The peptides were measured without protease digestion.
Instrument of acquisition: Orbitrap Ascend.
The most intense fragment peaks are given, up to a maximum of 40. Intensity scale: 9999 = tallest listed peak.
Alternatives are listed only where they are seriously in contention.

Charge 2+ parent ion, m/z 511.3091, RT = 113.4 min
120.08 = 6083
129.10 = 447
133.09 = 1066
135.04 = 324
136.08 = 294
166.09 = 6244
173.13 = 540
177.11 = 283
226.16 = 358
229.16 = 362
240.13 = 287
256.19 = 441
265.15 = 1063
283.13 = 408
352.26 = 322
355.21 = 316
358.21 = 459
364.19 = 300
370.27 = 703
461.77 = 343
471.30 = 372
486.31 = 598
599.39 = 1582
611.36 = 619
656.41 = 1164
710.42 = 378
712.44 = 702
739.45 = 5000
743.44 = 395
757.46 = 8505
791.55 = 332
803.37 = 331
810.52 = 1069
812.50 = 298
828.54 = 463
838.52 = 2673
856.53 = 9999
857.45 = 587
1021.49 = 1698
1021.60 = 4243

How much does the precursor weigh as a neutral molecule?
Multiplying (m/z − 1.00728) by 2 gives a neutral mass of 1020.604 Da.

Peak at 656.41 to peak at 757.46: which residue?
That is a gap of 101.05, so it matches threonine (T) (residue mass 101.05).

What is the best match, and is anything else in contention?
#1 KPFLLGTVF (99%)

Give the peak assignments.
120.08 imm(F), 166.09 y1, 226.16 b2, 265.15 y2, 355.21 b3-H2O, 358.21 internal PFL, 471.30 internal PFLL, 486.31 b4, 599.39 b5, 656.41 b6, 739.45 b7-H2O, 757.46 b7, 828.54 a8, 838.52 b8-H2O, 856.53 b8

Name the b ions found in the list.
b2, b4, b5, b6, b7 and b8.